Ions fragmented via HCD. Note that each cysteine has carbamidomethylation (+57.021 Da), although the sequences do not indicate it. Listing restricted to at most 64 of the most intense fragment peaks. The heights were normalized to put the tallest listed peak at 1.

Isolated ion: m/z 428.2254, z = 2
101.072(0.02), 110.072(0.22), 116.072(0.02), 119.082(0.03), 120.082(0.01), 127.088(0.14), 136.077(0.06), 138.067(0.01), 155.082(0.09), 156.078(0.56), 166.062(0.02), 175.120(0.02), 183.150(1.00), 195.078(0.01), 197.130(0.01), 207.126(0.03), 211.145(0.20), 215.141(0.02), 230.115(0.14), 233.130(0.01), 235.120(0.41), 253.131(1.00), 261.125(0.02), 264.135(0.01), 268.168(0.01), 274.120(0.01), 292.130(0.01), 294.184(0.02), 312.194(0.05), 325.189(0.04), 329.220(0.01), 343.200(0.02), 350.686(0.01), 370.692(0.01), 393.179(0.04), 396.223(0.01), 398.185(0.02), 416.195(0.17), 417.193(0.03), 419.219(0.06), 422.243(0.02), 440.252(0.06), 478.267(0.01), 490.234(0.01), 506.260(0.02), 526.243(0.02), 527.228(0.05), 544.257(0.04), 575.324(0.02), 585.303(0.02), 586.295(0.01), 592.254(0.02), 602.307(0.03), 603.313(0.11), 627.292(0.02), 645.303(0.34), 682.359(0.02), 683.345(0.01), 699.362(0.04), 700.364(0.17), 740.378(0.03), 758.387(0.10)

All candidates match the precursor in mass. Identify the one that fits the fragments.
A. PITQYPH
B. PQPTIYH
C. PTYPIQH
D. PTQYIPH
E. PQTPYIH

A
Ion types: b and y; matched: 11 for A, 3 for B, 3 for C, 6 for D and 3 for E.

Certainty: 0.99
Fragment matches:
156.078	y1+
253.131	y2+
416.195	y3+
544.257	y4+
645.303	y5+
758.387	y6+
211.145	b2+
312.194	b3+
440.252	b4+
603.313	b5+
700.364	b6+
138.067	y1-H2O+
235.120	y2-H2O+
398.185	y3-H2O+
526.243	y4-H2O+
527.228	y4-NH3+
627.292	y5-H2O+
740.378	y6-H2O+
370.692	y6-H2O++
294.184	b3-H2O+
422.243	b4-H2O+
585.303	b5-H2O+
586.295	b5-NH3+
682.359	b6-H2O+
683.345	b6-NH3+
183.150	a2+
575.324	a5+
419.219	precursor-H2O++
197.130	int(IT-H2O)
215.141	int(IT)
230.115	int(TQ)
233.130	int(YP-CO)
261.125	int(YP)
264.135	int(QY-CO)
292.130	int(QY)
325.189	int(ITQ-H2O)
343.200	int(ITQ)
393.179	int(TQY)
490.234	int(TQYP)
506.260	int(ITQY)
101.072	Imm-Q
110.072	Imm-H
136.077	Imm-Y